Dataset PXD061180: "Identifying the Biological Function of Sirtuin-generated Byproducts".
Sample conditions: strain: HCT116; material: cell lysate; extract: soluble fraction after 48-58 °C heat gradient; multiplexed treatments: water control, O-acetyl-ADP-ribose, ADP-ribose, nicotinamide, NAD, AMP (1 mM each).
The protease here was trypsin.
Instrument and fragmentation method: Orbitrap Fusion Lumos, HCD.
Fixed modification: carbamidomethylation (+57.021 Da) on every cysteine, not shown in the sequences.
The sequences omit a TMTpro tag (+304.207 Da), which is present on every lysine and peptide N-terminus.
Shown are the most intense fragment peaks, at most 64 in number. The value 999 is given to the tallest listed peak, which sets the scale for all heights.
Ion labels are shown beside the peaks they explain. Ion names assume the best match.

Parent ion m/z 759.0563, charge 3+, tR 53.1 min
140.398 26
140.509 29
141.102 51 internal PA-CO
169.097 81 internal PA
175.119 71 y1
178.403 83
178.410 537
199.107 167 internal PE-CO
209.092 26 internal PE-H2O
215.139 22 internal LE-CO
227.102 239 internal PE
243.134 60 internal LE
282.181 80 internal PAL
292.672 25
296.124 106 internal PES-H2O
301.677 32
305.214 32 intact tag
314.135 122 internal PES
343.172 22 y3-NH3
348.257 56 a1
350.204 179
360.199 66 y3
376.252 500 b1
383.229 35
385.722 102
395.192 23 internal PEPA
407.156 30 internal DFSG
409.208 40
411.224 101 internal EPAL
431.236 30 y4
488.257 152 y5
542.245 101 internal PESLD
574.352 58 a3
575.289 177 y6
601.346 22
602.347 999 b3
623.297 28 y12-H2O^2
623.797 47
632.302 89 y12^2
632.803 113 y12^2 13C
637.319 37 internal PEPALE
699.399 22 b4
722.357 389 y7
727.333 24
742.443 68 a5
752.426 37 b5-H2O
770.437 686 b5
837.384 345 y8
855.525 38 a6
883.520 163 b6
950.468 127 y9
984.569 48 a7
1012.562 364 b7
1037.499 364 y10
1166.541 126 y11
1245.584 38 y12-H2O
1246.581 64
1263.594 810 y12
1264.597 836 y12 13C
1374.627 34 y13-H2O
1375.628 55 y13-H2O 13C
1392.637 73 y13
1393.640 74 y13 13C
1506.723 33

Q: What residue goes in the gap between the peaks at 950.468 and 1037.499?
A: The gap equals 87.031 and corresponds to serine (S), which has a residue mass of 87.032.

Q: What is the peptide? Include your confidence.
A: APEPALEPESLDFSGAGQR [almost certain, 99%]